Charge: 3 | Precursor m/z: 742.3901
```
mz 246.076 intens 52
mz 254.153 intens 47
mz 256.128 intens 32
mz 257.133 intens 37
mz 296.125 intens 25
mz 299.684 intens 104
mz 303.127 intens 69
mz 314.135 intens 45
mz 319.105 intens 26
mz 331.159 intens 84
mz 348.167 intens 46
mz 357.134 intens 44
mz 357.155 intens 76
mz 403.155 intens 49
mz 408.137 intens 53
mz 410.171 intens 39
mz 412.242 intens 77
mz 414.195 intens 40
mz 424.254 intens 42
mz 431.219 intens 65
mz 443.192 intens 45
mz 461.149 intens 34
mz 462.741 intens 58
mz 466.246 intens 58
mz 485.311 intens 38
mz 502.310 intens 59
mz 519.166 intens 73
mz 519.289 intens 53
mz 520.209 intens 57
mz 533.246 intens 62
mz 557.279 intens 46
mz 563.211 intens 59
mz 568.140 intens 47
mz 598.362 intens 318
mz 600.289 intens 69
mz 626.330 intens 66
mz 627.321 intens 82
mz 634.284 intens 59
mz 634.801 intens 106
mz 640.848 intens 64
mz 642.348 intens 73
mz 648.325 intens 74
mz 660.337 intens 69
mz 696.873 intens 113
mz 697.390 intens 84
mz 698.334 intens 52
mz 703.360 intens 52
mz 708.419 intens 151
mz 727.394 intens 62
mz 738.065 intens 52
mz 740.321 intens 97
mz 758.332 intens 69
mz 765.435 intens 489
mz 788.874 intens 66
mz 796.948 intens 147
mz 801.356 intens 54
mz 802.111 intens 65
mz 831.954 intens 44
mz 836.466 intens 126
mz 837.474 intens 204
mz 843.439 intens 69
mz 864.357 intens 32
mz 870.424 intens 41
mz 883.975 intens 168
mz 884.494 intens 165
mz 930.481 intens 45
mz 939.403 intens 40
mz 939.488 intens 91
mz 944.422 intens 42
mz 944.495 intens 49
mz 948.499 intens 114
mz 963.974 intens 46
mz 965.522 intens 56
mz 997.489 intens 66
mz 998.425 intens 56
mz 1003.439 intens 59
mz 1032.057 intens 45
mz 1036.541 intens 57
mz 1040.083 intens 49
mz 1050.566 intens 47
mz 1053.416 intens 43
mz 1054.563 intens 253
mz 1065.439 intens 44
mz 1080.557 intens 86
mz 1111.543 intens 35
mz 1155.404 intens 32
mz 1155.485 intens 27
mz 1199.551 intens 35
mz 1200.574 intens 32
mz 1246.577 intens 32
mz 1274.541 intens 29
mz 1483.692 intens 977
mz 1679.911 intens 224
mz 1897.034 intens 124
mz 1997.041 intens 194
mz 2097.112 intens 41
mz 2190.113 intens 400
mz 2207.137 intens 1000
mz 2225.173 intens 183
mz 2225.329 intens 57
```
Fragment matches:
mz,ion
299.684,y5^2+
314.135,b3-NH3
331.159,b3
519.289,y9-H2O^2+
598.362,y5
634.801,b12-NH3^2+
696.873,y12^2+
698.334,b13-H2O^2+
796.948,y14^2+
831.954,y15-NH3^2+
883.975,y16^2+
939.488,y17-NH3^2+
1679.911,y15
2097.112,y19
Best hit: QTTQSSSLISHDQITPTKPR - 90%
Elemental formula: C93H157N29O34 | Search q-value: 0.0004 | Source protein: Predicted gene 7073 (Gm7073, E9QAS1) | Location: 193-212 | Organism: Mus musculus | Precursor neutral mass: 2224.148 Da | Residues the ladder does not order: S7-L8, I9-T15, P16-R20

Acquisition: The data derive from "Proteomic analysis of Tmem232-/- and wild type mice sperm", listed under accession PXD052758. Sample source (organism): Mus musculus. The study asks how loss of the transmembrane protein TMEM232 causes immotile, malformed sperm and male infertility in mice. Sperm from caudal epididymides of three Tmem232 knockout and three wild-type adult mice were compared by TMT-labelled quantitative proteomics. Sample details: material: sperm from caudal epididymis; time: 8 weeks old; multiplexed genotypes: Tmem232 knockout and wild type. Protease for the digest: trypsin. Acquisition was done on timsTOF Pro. Fragment m/z values are singly charged equivalents where a charge could be assigned, and as recorded otherwise.